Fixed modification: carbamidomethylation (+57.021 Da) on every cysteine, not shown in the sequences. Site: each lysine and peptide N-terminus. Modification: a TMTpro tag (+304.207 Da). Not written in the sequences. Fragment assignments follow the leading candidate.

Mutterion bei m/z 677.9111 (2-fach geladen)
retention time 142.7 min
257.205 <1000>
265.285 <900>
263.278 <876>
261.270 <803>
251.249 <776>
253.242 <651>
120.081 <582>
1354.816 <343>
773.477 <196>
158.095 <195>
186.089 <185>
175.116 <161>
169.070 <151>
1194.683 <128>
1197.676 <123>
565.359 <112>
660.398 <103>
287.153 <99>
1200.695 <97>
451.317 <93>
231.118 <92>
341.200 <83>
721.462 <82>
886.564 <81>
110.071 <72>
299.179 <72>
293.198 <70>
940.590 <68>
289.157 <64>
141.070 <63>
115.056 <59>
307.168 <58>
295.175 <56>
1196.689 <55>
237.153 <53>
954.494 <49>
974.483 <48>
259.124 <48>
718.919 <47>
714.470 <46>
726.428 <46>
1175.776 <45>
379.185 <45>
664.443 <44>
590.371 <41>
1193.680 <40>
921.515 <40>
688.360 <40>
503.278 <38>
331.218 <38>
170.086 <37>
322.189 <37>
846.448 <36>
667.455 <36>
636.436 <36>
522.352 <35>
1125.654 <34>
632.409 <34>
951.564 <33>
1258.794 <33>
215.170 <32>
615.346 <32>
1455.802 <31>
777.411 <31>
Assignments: y(1) +R (175.116) | y(2) +F (322.189) | b(4) (660.398) | b(5) +I (773.477) | b(6) +L (886.564) | y(1)-NH3 (158.095) | precursor (1354.816) | imm F (120.081)
Suggested sequence: VANAILFFR (prob. 90%)
PTMs: only the fixed ones | Chemical formula: C59[13C]7H104N14[15N]2O14 | Theoretical neutral mass: 1353.8093 Da | Explained intensity: 17% | From protein: Thioredoxin-related transmembrane protein 2 (Tmx2, G3HRH4) | Protein's organism: Cricetulus griseus | Order taken from the database: V1-A4

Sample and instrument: The sample was prepared from Cricetulus griseus. Sample details: run type: fraction series; strain: CHO-K1 GS; material: cells; extract: tryptic peptides, high pH reversed-phase fraction; fraction: fraction 4. Digested with trypsin. Instrument = timsTOF Pro.